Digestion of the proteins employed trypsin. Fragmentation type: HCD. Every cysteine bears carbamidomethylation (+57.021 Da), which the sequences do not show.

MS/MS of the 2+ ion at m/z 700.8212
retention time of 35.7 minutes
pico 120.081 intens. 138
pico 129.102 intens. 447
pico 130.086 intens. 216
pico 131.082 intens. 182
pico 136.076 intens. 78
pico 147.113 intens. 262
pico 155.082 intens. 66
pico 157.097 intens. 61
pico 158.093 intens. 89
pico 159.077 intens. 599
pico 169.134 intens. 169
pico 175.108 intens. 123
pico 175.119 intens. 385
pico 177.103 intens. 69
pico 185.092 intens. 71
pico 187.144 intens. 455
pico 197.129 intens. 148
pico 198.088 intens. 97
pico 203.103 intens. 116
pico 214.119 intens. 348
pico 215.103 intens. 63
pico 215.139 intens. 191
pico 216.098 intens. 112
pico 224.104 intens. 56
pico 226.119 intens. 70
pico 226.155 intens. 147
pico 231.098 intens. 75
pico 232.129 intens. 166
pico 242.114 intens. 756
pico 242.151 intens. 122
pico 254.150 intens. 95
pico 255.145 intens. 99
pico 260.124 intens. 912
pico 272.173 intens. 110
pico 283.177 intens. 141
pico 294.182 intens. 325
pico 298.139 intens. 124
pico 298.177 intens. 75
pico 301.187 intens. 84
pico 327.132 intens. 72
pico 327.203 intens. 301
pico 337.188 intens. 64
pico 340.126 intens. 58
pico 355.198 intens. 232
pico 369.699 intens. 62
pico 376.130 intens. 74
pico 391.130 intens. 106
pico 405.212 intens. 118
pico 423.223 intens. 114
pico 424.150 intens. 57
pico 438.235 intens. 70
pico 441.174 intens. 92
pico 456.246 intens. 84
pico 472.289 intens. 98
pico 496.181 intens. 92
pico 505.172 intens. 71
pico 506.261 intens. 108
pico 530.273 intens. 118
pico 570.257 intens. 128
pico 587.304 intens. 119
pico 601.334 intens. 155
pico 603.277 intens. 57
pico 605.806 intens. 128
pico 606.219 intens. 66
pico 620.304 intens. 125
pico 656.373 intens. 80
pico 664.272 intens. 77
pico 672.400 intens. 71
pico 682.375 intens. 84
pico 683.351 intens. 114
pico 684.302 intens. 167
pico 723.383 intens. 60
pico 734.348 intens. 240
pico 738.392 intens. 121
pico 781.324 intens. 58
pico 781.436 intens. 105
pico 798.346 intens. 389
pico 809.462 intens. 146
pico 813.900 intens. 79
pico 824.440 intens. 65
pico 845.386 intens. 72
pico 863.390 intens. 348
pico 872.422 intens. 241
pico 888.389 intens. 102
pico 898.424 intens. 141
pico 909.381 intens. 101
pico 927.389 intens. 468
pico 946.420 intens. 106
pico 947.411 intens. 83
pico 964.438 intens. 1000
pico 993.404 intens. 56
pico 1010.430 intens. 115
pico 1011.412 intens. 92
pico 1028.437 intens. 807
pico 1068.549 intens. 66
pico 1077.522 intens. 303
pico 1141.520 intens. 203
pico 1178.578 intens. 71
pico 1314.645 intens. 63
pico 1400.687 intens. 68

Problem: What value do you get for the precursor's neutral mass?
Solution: The expression (m/z − 1.00728) × 2 evaluates to 1399.628 Da.

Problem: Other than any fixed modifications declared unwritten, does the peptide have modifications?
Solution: Yes. The peptide carries the following: oxidation on M9.

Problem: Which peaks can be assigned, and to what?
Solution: 147.113 (y1 +K), 294.182 (y2 +F), 423.223 (y3 +E), 570.257 (y4 +M[Oxidation]), 684.302 (y5 +N), 798.346 (y6 +N), 927.389 (y7 +E), 1028.437 (y8 +T), 1141.520 (y9 +L), 159.077 (b2 +TG), 260.124 (b3 +T), 129.102 (y1-18), 130.086 (y1-17), 405.212 (y3-18), 506.261 (y4-64), 620.304 (y5-64), 734.348 (y6-64), 781.324 (y6-17), 863.390 (y7-64), 909.381 (y7-18), 964.438 (y8-64), 1010.430 (y8-18), 1011.412 (y8-17), 1077.522 (y9-64), 242.114 (b3-18), 355.198 (b4-18), 456.246 (b5-18), 131.082 (a2), 232.129 (a3), 376.130 (NNM[Oxidation] internal), 391.130 (NM[Oxidation]E internal), 505.172 (ENNM[Oxidation] internal), 120.081 (immonium F)

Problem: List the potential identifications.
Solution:
1) TGTLTENNM[Oxidation]EFK 99%